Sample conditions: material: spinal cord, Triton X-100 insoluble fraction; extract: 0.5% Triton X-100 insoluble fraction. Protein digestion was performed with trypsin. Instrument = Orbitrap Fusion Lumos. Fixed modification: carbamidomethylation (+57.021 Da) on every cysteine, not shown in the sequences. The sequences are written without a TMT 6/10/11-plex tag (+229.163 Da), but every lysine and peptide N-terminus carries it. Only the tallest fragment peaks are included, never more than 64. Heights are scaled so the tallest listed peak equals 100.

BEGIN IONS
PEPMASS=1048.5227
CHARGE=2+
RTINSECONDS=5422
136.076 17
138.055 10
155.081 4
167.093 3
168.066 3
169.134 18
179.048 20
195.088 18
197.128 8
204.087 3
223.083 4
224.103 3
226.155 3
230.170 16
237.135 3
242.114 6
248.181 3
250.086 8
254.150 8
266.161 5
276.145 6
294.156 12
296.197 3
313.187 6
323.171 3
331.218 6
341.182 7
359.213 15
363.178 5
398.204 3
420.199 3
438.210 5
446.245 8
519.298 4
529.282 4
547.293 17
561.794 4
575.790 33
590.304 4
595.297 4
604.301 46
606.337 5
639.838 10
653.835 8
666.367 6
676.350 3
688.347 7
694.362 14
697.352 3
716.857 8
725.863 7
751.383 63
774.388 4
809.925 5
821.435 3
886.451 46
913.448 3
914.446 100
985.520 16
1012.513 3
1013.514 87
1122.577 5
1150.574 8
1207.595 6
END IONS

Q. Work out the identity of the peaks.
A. [(179.048, "y1 +C"), (250.086, "y2 +A"), (359.213, "b1 +E"), (446.245, "b2 +S"), (547.293, "b3 +T"), (694.362, "b4 +F"), (751.383, "b5 +G"), (914.446, "b6 +Y"), (1013.514, "b7 +V"), (1150.574, "b8 +H"), (1207.595, "b9 +G"), (604.301, "b9 2+"), (653.835, "b10 2+ +V"), (697.352, "b11 2+ +S"), (725.863, "b12 2+ +G"), (774.388, "b13 2+ +P"), (529.282, "b3-H2O"), (676.350, "b4-H2O"), (595.297, "b9-H2O 2+"), (688.347, "b11-H2O 2+"), (716.857, "b12-H2O 2+"), (331.218, "a1"), (519.298, "a3"), (666.367, "a4"), (886.451, "a6"), (985.520, "a7"), (1122.577, "a8"), (155.081, "GP internal"), (167.093, "HG-CO internal"), (169.134, "PV-CO internal"), (195.088, "HG internal"), (197.128, "PV internal"), (224.103, "SGP-H2O internal"), (237.135, "VH internal"), (242.114, "SGP internal"), (254.150, "GPV internal"), (294.156, "VHG internal"), (296.197, "PVV internal"), (341.182, "VSGP internal"), (136.076, "Y immonium"), (230.170, "tag ion")]

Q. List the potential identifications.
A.
1. ESTFGYVHGVSGPVVTAC (0.99)